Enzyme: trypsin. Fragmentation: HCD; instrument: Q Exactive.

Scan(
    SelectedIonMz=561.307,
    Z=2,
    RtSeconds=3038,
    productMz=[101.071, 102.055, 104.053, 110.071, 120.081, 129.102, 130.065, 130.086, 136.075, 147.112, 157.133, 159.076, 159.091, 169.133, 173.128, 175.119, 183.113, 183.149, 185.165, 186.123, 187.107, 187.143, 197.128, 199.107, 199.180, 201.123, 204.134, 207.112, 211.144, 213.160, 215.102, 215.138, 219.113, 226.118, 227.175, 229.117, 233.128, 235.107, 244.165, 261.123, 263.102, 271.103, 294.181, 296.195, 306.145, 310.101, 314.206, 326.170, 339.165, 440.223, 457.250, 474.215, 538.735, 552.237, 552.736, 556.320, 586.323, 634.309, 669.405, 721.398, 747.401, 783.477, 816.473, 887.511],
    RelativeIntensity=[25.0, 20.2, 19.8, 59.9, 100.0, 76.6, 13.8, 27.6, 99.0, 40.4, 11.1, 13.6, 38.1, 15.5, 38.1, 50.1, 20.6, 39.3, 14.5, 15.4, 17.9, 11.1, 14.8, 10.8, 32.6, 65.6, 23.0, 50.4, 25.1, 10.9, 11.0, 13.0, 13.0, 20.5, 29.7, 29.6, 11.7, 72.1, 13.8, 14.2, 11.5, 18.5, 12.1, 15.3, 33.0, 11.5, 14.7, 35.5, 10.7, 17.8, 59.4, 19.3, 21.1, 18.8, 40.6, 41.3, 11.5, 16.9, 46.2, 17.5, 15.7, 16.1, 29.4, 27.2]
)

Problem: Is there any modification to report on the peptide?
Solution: No modifications to list.

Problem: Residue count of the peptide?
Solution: The peptide is 10 residues long.

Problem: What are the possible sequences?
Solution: YAAFIVPQGR
ID confidence: 0.99
Also possible: none in contention

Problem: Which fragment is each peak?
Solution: Q immonium = 101.07, F immonium = 120.08, Y immonium = 136.08, y_1 = 175.12, a_2 = 207.11, b_2 = 235.11, b_3 = 306.15, y_4-NH3 = 440.22, y_4 = 457.25, y_5 = 556.32, y_6 = 669.41, y_7 = 816.47, y_8 = 887.51

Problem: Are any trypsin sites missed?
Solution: Zero.

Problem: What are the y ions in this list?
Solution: y1, y4, y5, y6, y7 and y8.